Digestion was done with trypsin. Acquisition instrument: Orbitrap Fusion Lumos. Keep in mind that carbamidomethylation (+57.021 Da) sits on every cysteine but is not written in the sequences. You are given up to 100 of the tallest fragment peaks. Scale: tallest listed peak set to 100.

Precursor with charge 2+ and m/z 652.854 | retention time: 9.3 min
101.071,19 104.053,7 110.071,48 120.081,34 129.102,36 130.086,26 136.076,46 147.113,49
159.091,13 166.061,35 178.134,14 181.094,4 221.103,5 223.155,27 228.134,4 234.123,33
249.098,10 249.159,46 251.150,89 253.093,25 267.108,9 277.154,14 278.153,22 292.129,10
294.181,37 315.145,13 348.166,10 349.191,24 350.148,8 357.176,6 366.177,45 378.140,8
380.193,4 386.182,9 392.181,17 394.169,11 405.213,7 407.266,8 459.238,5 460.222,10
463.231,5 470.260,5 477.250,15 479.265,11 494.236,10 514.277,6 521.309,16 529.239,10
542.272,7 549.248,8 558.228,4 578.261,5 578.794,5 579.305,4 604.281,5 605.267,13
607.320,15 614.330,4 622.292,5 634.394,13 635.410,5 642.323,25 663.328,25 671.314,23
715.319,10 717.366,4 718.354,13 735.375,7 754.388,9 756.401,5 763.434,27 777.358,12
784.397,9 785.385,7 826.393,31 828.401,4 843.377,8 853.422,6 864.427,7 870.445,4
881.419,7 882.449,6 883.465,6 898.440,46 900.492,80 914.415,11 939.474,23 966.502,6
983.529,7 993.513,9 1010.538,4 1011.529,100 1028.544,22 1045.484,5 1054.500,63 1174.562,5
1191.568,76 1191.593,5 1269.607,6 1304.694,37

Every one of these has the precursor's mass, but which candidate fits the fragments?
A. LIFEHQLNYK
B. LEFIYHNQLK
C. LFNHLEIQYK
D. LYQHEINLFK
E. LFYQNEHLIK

D (LYQHEINLFK). Matched b and y fragment ions: 2 for A, 3 for B, 3 for C, 15 for D and 2 for E.

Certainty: secure
Explained peaks:
m/z 147.113: y1 +K
m/z 294.181: y2 +F
m/z 407.266: y3 +L
m/z 521.309: y4 +N
m/z 634.394: y5 +I
m/z 763.434: y6 +E
m/z 900.492: y7 +H
m/z 1028.544: y8 +Q
m/z 277.154: b2 +LY
m/z 405.213: b3 +Q
m/z 542.272: b4 +H
m/z 671.314: b5 +E
m/z 784.397: b6 +I
m/z 898.440: b7 +N
m/z 1011.529: b8 +L
m/z 129.102: y1-H2O
m/z 130.086: y1-NH3
m/z 883.465: y7-NH3
m/z 1010.538: y8-H2O
m/z 881.419: b7-NH3
m/z 993.513: b8-H2O
m/z 249.159: a2
m/z 514.277: a4
m/z 756.401: a6
m/z 870.445: a7
m/z 983.529: a8
m/z 1304.694: p
m/z 357.176: internal EIN
m/z 380.193: internal HEI
m/z 470.260: internal EINL
m/z 494.236: internal HEIN
m/z 558.228: internal YQHE
m/z 101.071: Imm-Q
m/z 110.071: Imm-H
m/z 120.081: Imm-F
m/z 136.076: Imm-Y